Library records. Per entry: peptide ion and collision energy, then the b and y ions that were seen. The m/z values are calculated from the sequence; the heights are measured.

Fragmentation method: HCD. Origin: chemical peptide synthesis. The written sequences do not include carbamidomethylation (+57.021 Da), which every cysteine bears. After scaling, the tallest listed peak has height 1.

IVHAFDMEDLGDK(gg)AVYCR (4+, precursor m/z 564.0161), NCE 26
1. 175.12  0.040 y1
2. 249.61  0.050 y3^2
3. 299.14  0.030 y4^2
4. 335.15  0.180 y2
5. 342.18  0.070 b6^2
6. 350.22  0.060 b3
7. 407.70  0.030 b7^2
8. 421.26  0.110 b4
9. 455.73  0.100 y6^2
10. 472.22  0.100 b8^2
11. 498.21  1.000 y3
12. 513.25  0.100 y7^2
13. 529.73  0.150 b9^2
14. 541.76  0.500 y8^2
15. 568.32  0.060 b5
16. 586.28  0.020 b10^2
17. 597.28  0.380 y4
18. 598.30  0.330 y9^2
19. 655.81  0.440 y10^2
20. 668.32  0.330 y5
21. 672.30  0.020 b12^2
22. 683.35  0.490 b6
23. 720.33  0.200 y11^2
24. 785.85  0.020 y12^2
25. 793.37  0.050 b13^2
26. 814.39  0.290 b7
27. 828.89  0.160 b14^2
28. 910.46  0.050 y6
29. 943.43  0.120 b8
30. 1058.46  0.330 b9
31. 1082.50  0.070 y8
32. 1171.55  0.050 b10
33. 1343.59  0.030 b12

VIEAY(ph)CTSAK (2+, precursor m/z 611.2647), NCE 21
1. 147.11  0.030 y1
2. 213.16  0.880 b2
3. 218.15  0.030 y2
4. 305.18  0.040 y3
5. 342.20  0.270 b3
6. 406.23  0.020 y4
7. 413.24  0.080 b4
8. 440.67  0.020 y7^2
9. 505.19  0.740 y8^2
10. 561.73  0.370 y9^2
11. 566.26  0.070 y5
12. 656.27  0.040 b5
13. 809.29  0.220 y6
14. 880.33  0.570 y7
15. 917.35  0.010 b7
16. 1009.37  1.000 y8
17. 1075.42  0.010 b9
18. 1122.45  0.030 y9

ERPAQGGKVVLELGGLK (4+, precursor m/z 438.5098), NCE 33
1. 147.11  0.320 y1
2. 159.11  0.010 y3^2
3. 187.62  0.010 y4^2
4. 244.17  0.070 y5^2
5. 260.20  0.130 y2
6. 286.15  0.190 b2
7. 291.65  0.020 b5^2
8. 317.22  0.160 y3
9. 374.24  1.000 y4
10. 383.20  0.010 b3
11. 412.72  0.040 b8^2
12. 454.24  0.250 b4
13. 462.26  0.330 b9^2
14. 487.32  0.500 y5
15. 511.79  0.270 b10^2
16. 568.33  0.060 b11^2
17. 582.30  0.110 b5
18. 585.37  0.050 y12^2
19. 616.37  0.260 y6
20. 632.85  0.050 b12^2
21. 639.32  0.030 b6
22. 696.34  0.120 b7
23. 729.45  0.120 y7
24. 811.49  0.020 y16^2
25. 824.44  0.110 b8
26. 828.52  0.130 y8
27. 923.51  0.040 b9
28. 927.59  0.060 y9

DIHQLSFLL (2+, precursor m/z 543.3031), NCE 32
1. 132.10  0.859 y1
2. 245.19  0.547 y2
3. 347.68  0.062 b6^2
4. 366.18  0.500 b3
5. 494.24  0.938 b4
6. 607.32  1.000 b5
7. 694.35  0.875 b6
8. 841.42  0.656 b7
9. 954.50  0.281 b8

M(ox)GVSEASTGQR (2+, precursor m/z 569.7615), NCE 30
1. 175.12  0.030 y1
2. 205.06  0.270 b2
3. 304.13  0.500 b3
4. 360.20  0.050 y3
5. 391.16  0.030 b4
6. 461.25  0.060 y4
7. 520.21  0.020 b5
8. 548.28  0.190 y5
9. 619.32  0.270 y6
10. 748.36  0.190 y7
11. 835.39  1.000 y8
12. 934.46  0.090 y9
13. 991.48  0.080 y10

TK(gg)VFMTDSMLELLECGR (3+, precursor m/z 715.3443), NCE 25
1. 175.12  0.080 y1
2. 232.14  0.080 y2
3. 317.65  0.040 y5^2
4. 344.19  0.050 b2
5. 392.17  0.280 y3
6. 443.26  0.090 b3
7. 469.23  0.030 b7^2
8. 495.26  0.090 y8^2
9. 512.74  0.090 b8^2
10. 521.21  0.920 y4
11. 578.26  0.080 b9^2
12. 590.33  0.080 b4
13. 634.30  1.000 y5
14. 634.80  0.180 b10^2
15. 699.33  0.330 b11^2
16. 721.37  0.120 b5
17. 747.38  0.630 y6
18. 755.87  0.130 b12^2
19. 822.42  0.060 b6
20. 876.42  0.720 y7
21. 989.51  0.300 y8
22. 1024.48  0.230 b8
23. 1120.55  0.070 y9
24. 1155.52  0.300 b9
25. 1268.60  0.070 b10
26. 1397.64  0.140 b11

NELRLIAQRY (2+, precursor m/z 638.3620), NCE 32
1. 182.08  0.364 y1
2. 244.09  0.273 b2
3. 516.82  1.000 y8^2
4. 537.28  0.182 y4
5. 547.83  0.273 b9^2
6. 650.36  0.273 y5
7. 739.45  0.182 b6
8. 763.45  0.364 y6
9. 810.48  0.182 b7
10. 938.54  0.273 b8

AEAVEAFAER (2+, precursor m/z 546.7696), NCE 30
1. 175.12  0.070 y1
2. 201.09  0.760 b2
3. 272.12  0.700 b3
4. 304.16  0.040 y2
5. 371.19  0.110 b4
6. 375.20  0.130 y3
7. 500.24  0.030 b5
8. 522.27  0.230 y4
9. 593.30  0.430 y5
10. 722.35  1.000 y6
11. 821.42  0.410 y7
12. 892.45  0.650 y8
13. 1021.49  0.020 y9

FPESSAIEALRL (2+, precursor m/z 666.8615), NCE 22
1. 132.10  0.030 y1
2. 245.13  0.140 b2
3. 288.20  0.090 y2
4. 374.17  0.150 b3
5. 461.20  0.070 b4
6. 472.32  0.090 y4
7. 544.80  0.060 y10^2
8. 548.24  0.080 b5
9. 593.33  1.000 y11^2
10. 601.31  0.300 b11^2
11. 619.27  0.100 b6
12. 714.45  0.210 y6
13. 732.36  0.110 b7
14. 785.49  0.130 y7
15. 861.40  0.070 b8
16. 872.52  0.160 y8
17. 959.55  0.240 y9
18. 1045.52  0.060 b10
19. 1088.59  0.260 y10
20. 1185.65  0.040 y11

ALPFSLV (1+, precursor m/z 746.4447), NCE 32
1. 185.13  0.050 b2
2. 231.17  0.050 y2
3. 282.18  0.160 b3
4. 318.20  0.080 y3
5. 429.25  0.040 b4
6. 465.27  0.070 y4
7. 516.28  0.160 b5
8. 562.32  1.000 y5
9. 629.37  0.040 b6
10. 675.41  0.020 y6

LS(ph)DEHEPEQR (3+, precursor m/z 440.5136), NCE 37
1. 175.12  0.140 y1
2. 265.14  0.030 y4^2
3. 303.18  0.320 y2
4. 398.19  0.100 y6^2
5. 432.22  0.060 y3
6. 462.71  0.020 y7^2
7. 529.27  1.000 y4
8. 658.32  0.270 y5
9. 795.37  0.080 y6

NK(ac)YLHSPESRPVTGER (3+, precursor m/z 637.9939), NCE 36
1. 175.12  0.290 y1
2. 285.16  0.930 b2
3. 448.22  0.420 b3
4. 451.25  0.460 y8^2
5. 462.23  0.040 y4
6. 561.30  0.030 y5
7. 564.29  0.450 y10^2
8. 607.81  0.710 y11^2
9. 658.35  0.380 y6
10. 676.34  0.850 y12^2
11. 732.88  0.720 y13^2
12. 814.41  1.000 y14^2
13. 901.48  0.030 y8

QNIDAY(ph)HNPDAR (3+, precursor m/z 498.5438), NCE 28
1. 175.12  0.100 y1
2. 229.62  0.100 y4^2
3. 243.11  0.040 b2
4. 246.16  1.000 y2
5. 355.17  0.080 y6^2
6. 458.24  0.500 y4
7. 476.69  0.120 y7^2
8. 512.21  0.360 y8^2
9. 569.72  0.860 y9^2
10. 572.28  0.180 y5
11. 626.26  0.310 y10^2
12. 683.28  0.090 y11^2
13. 709.34  0.100 y6

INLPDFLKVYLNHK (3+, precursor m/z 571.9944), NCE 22
1. 228.13  0.479 b2
2. 341.22  0.167 b3
3. 581.34  0.042 y9^2
4. 638.86  0.042 y10^2
5. 674.36  0.021 y5
6. 687.38  1.000 y11^2
7. 743.92  0.812 y12^2
8. 800.95  0.583 y13^2